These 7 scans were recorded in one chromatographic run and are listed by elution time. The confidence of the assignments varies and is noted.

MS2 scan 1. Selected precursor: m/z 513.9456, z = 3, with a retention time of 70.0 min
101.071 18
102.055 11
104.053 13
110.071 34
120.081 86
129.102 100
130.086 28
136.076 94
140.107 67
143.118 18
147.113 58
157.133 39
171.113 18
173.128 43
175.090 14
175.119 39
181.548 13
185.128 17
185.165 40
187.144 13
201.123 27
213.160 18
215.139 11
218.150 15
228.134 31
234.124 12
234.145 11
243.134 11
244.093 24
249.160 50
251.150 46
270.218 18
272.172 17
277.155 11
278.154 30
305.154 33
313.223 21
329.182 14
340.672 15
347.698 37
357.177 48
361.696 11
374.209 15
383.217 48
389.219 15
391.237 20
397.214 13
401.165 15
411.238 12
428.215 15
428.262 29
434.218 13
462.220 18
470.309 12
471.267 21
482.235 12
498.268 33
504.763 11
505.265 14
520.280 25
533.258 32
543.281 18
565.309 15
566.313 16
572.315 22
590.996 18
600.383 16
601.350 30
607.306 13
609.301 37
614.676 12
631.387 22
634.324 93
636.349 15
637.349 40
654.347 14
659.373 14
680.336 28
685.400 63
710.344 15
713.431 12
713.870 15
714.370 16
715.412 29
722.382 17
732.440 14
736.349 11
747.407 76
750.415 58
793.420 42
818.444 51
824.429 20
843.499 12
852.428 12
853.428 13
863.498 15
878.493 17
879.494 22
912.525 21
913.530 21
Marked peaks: y1 (147.113) | y2 (278.154) | y3 (391.237) | y4 (520.280) | y5 (634.324) | y6 (747.407) | y6^2+ (374.209) | y7 (818.444) | y12^2+ (713.870) | b2 (251.150) | b5 (609.301) | b5^2+ (305.154) | b6 (722.382) | b6^2+ (361.696) | b7 (793.420) | b7^2+ (397.214) | y1-H2O (129.102) | y1-NH3 (130.086) | int(INE) (357.177) | int(AINE) (428.215) | imm E (102.055) | imm M (104.053) | imm H (110.071) | y12^2+ M+1 (714.370)
Proposed sequence: LHKN(deam)DIAINELMK, probability 95%
Intensity explained: 32% | Bond coverage: 10 of 12 | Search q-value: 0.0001 | Precursor neutral mass: 1538.815 Da | Order taken from the database: K3-D5

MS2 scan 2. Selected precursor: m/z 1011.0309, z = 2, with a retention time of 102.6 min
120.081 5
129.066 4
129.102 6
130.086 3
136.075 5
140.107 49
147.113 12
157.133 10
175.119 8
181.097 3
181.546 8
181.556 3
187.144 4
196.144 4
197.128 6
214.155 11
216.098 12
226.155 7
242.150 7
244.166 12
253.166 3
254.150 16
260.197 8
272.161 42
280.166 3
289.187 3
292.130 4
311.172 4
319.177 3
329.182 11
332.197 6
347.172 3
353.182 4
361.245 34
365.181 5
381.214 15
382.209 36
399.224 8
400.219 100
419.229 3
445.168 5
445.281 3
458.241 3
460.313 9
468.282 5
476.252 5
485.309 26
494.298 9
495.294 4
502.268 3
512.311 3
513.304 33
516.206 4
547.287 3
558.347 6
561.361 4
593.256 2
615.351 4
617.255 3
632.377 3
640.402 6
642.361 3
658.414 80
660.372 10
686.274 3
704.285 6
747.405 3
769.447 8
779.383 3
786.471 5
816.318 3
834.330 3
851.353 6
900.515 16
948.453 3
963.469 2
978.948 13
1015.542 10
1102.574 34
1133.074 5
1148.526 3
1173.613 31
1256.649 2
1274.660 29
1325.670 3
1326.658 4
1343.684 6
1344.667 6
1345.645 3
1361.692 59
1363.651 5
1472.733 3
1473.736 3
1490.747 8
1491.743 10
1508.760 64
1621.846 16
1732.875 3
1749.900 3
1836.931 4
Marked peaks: y1 (147.113) | y2 (260.197) | y3 (361.245) | y4 (460.313) | y5 (561.361) | y6 (658.414) | y7 (786.471) | y8 (900.515) | y9 (1015.542) | y10 (1102.574) | y11 (1173.613) | y12 (1274.660) | y13 (1361.692) | y14 (1508.760) | y15 (1621.846) | y16 (1749.900) | y17 (1836.931) | b2 (272.161) | b3 (400.219) | b4 (513.304) | b5 (660.372) | b6 (747.405) | b12 (1363.651) | y1-H2O (129.102) | y1-NH3 (130.086) | y6-H2O (640.402) | y7-NH3 (769.447) | y12-H2O (1256.649) | y13-H2O (1343.684) | y13-NH3 (1344.667) | y14-H2O (1490.747) | y14-NH3 (1491.743) | y16-NH3 (1732.875) | b2-H2O (254.150) | b3-H2O (382.209) | b4-H2O (495.294) | b5-H2O (642.361) | b12-H2O (1345.645) | a1 (157.133) | a2 (244.166) | a4 (485.309) | a5 (632.377) | int(QI-CO) (214.155) | int(SQ) (216.098) | int(QI) (242.150) | int(SQI-H2O) (311.172) | int(SQI) (329.182) | int(PTVT) (399.224) | int(SDNQ) (445.168) | int(SQIF) (476.252) | int(PTVTI) (512.311) | imm F (120.081)
Proposed sequence: K(prop)SQIFSTASDNQPTVTIK, probability 90%
Intensity explained: 77% | Bond coverage: 17 of 17 | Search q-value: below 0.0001 | Precursor neutral mass: 2020.047 Da | Order taken from the database: none

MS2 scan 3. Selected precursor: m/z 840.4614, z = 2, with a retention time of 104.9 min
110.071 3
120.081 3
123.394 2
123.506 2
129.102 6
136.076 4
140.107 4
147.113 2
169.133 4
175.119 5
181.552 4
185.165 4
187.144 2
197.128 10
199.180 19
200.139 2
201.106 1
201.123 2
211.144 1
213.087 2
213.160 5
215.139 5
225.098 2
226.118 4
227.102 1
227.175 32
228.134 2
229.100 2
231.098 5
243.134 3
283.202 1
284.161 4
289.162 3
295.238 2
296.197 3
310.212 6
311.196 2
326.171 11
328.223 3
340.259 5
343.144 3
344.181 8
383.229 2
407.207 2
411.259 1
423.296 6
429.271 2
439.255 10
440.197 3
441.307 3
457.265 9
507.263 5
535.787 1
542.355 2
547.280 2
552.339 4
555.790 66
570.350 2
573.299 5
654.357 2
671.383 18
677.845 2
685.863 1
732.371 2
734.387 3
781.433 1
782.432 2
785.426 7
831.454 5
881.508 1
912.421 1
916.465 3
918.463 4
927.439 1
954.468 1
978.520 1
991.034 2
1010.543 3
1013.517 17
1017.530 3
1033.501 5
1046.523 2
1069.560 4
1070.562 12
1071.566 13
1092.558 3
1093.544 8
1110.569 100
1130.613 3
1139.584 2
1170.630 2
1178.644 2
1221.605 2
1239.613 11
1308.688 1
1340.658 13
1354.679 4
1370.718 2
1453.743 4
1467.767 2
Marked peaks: y1 (175.119) | y2 (289.162) | y5 (671.383) | y6 (785.426) | y7 (916.465) | y8 (1013.517) | y8^2+ (507.263) | y9 (1110.569) | y9^2+ (555.790) | y10 (1239.613) | y11 (1340.658) | y12 (1453.743) | b2 (227.175) | b3 (340.259) | b4 (441.307) | b5 (570.350) | y5-NH3 (654.357) | y9-H2O (1092.558) | y9-NH3 (1093.544) | y9-NH3^2+ (547.280) | y10-H2O (1221.605) | b4-H2O (423.296) | b5-H2O (552.339) | a2 (199.180) | a5 (542.355) | parent-H2O^2+ (831.454) | int(LT-CO) (187.144) | int(LT-H2O) (197.128) | int(PM-CO) (201.106) | int(TE-H2O) (213.087) | int(LT) (215.139) | int(EP) (227.102) | int(PM) (229.100) | int(TE) (231.098) | int(LLT-H2O) (310.212) | int(LTE-H2O) (326.171) | int(LLT) (328.223) | int(PMN) (343.144) | int(LTE) (344.181) | int(PTK(prop)) (383.229) | int(PPMN) (440.197) | int(LLTE) (457.265)
Proposed sequence: ILLTEPPMNPTK(prop)NR, probability 90%
Intensity explained: 70% | Bond coverage: 10 of 13 | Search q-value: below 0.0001 | Precursor neutral mass: 1678.908 Da | Order taken from the database: P10-K12

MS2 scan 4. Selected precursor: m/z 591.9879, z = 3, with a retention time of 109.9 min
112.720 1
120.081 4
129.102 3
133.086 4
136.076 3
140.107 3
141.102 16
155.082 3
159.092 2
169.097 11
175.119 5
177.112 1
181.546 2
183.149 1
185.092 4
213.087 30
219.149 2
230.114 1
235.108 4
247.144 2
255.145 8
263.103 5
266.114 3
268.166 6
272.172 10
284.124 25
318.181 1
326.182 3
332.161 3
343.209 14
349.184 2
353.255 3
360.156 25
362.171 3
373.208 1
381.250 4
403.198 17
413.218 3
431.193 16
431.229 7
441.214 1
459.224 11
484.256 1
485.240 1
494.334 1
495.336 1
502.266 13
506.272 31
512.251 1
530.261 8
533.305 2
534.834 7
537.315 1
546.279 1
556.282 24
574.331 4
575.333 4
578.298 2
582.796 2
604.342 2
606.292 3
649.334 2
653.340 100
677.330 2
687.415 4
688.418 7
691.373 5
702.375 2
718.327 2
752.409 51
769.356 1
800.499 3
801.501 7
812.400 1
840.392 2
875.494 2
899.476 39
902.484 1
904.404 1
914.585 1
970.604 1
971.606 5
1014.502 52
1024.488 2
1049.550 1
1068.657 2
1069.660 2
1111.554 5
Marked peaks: y1 (175.119) | y3 (349.184) | y4 (533.305) | y5 (604.342) | y6 (691.373) | y7 (875.494) | y3-NH3 (332.161) | imm W (159.092)
Proposed sequence: WTLLQEQK(prop)SAK(prop)SSR, probability 40%
Precursor neutral mass: 1772.942 Da

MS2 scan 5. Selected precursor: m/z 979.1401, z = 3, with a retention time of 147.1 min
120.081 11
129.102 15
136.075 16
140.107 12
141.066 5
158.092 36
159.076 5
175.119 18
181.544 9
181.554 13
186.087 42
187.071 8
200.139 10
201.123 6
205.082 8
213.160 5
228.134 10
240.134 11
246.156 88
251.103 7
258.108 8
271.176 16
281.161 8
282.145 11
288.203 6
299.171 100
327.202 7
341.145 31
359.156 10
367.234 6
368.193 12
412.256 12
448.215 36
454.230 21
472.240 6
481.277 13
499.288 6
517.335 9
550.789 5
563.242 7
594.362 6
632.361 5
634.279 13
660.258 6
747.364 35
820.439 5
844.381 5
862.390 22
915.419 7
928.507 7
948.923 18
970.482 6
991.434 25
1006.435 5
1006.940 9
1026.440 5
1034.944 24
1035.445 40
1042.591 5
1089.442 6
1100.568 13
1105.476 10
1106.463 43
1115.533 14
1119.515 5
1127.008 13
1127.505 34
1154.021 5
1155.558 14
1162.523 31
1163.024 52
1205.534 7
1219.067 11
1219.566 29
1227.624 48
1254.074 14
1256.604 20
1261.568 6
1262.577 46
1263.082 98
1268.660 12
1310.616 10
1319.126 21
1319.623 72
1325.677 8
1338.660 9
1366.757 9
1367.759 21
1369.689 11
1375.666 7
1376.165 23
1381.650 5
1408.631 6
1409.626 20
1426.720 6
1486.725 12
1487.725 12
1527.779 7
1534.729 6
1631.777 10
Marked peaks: y1 (175.119) | y2 (246.156) | y4 (448.215) | y5 (563.242) | y6 (634.279) | y7 (747.364) | y8 (862.390) | y9 (991.434) | y10 (1105.476) | y12 (1261.568) | y13 (1408.631) | y20^2+ (1127.008) | y21^2+ (1162.523) | y22^2+ (1219.067) | y23^2+ (1262.577) | y24^2+ (1319.126) | y25^2+ (1375.666) | b2 (186.087) | b3 (299.171) | b4 (412.256) | b5 (499.288) | b14 (1527.779) | y8-H2O (844.381) | y21-NH3^2+ (1154.021) | y23-NH3^2+ (1254.074) | y24-NH3^2+ (1310.616) | b3-H2O (281.161) | b3-NH3 (282.145) | b5-H2O (481.277) | b6-H2O (594.362) | a2 (158.092) | a3 (271.176) | int(AD-CO) (159.076) | int(AD) (187.071) | int(LS) (201.123) | imm F (120.081) | y20^2+ M+1 (1127.505) | y21^2+ M+1 (1163.024) | y22^2+ M+1 (1219.566) | y23^2+ M+1 (1263.082)
Proposed sequence: NALLSLAK(cam)GDRSEDFGVNEDLADSDAR, probability 50%; else NALLSLAKGDRSED(cam)FGVNEDLADSDAR, probability 10%; else NALLSLAKGD(cam)RSEDFGVNEDLADSDAR, probability 10%; else NALLSLAKGDRSE(cam)DFGVNEDLADSDAR, probability 5%
Localization is not certain.
Precursor neutral mass: 2934.398 Da

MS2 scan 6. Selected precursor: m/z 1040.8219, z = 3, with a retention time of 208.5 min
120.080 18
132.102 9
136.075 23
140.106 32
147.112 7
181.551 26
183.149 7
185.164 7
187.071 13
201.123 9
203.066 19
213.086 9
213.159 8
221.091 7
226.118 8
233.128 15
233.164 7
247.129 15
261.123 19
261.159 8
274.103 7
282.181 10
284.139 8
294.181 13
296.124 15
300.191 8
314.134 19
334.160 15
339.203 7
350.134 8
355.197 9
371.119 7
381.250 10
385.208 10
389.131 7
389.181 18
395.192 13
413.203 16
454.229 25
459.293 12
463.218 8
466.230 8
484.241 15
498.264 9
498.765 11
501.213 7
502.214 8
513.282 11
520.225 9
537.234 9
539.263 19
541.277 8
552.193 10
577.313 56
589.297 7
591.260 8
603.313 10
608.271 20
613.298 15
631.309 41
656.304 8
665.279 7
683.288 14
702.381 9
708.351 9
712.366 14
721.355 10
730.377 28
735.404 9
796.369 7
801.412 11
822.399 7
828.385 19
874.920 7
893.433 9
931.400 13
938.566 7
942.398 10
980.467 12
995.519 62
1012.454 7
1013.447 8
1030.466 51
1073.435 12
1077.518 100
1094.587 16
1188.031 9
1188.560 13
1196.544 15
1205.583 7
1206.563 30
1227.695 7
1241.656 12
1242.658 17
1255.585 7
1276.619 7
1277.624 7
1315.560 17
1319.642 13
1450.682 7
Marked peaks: y1 (147.112) | y2 (294.181) | y4 (577.313) | y5 (708.351) | y6 (822.399) | y7 (893.433) | y8 (980.467) | y9 (1077.518) | y9^2+ (539.263) | y10 (1206.563) | y11 (1319.642) | y12 (1450.682) | b2 (213.086) | b3 (314.134) | b4 (413.203) | b5 (484.241) | b6 (631.309) | b7 (730.377) | y10-H2O (1188.560) | b3-H2O (296.124) | b4-H2O (395.192) | b5-H2O (466.230) | b6-H2O (613.298) | b7-H2O (712.366) | a4 (385.208) | a6 (603.313) | a7 (702.381) | int(PISG) (355.197) | int(PSANM) (501.213) | int(PISGW) (541.277) | imm F (120.080)
Proposed sequence: PDTVAFVPISGWNGDNMLEPSANMPWFK, probability 98%
Intensity explained: 39% | Bond coverage: 17 of 27 | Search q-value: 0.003 | Precursor neutral mass: 3119.444 Da | Order taken from the database: P1-D2, P8-N16, P25-W26

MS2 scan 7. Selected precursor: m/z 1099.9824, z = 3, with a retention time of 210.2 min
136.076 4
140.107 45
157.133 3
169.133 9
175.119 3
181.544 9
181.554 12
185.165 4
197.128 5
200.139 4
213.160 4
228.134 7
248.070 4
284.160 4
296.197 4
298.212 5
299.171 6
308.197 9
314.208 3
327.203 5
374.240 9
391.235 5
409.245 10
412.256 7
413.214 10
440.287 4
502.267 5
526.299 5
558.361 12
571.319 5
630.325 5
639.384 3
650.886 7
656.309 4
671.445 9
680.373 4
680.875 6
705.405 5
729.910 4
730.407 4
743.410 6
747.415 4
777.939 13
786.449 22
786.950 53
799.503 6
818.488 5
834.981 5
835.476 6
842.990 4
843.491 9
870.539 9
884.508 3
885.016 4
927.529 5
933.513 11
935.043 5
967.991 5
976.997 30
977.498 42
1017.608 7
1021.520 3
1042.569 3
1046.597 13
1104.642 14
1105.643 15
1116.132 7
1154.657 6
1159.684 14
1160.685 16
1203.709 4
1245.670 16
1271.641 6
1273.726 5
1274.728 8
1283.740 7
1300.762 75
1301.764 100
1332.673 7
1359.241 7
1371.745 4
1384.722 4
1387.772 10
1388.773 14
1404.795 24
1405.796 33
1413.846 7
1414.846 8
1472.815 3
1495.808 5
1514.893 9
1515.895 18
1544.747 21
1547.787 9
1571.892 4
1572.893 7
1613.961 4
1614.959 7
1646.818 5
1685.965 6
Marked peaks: y3 (374.240) | y4 (558.361) | y5 (671.445) | y6 (799.503) | y7 (870.539) | y8 (1017.608) | y9 (1104.642) | y10 (1203.709) | y11 (1300.762) | y11^2+ (650.886) | y12 (1413.846) | y13 (1514.893) | y14 (1613.961) | b2 (213.160) | b3 (327.203) | b4 (440.287) | b6 (705.405) | b7 (818.488) | b8 (933.513) | b9 (1046.597) | b10 (1159.684) | b11 (1273.726) | b12 (1387.772) | b13 (1571.892) | b13^2+ (786.449) | b14^2+ (842.990) | y11-NH3 (1283.740) | b13-NH3^2+ (777.939) | a2 (185.165) | int(PVS) (284.160) | int(LVT-H2O) (296.197) | int(LVT) (314.208) | int(NK(prop)L) (412.256) | int(NNK(prop)) (413.214) | int(PVSFA) (502.267) | int(LNNK(prop)) (526.299) | int(PVSFAQ) (630.325) | y9 M+1 (1105.643) | b10 M+1 (1160.685) | b11 M+1 (1274.728) | y11 M+1 (1301.764) | b12 M+1 (1388.773) | y12 M+1 (1414.846) | b13 M+1 (1572.893) | y14 M+1 (1614.959)
Proposed sequence: LVNLQHLDLLNNK(prop)LVTLPVSFAQLK(prop)NLK, probability 80%; else LVNLQHLDLLNNK(prop)LVTLPVSFAQLKNLK(prop), probability 10%
Localization is not certain.
Precursor neutral mass: 3296.925 Da

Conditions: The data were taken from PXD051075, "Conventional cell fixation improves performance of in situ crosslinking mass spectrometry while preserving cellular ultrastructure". Species listed for the study: Escherichia coli and Homo sapiens. Sample conditions: strain: A549; material: cells; treatment: no fixation; dose: 1 mM labeling reagent; time: 30 min labeling; medium: Ham's F-12K with 10% FBS. Digestion was done with trypsin. Data were collected with HCD fragmentation on Orbitrap Eclipse.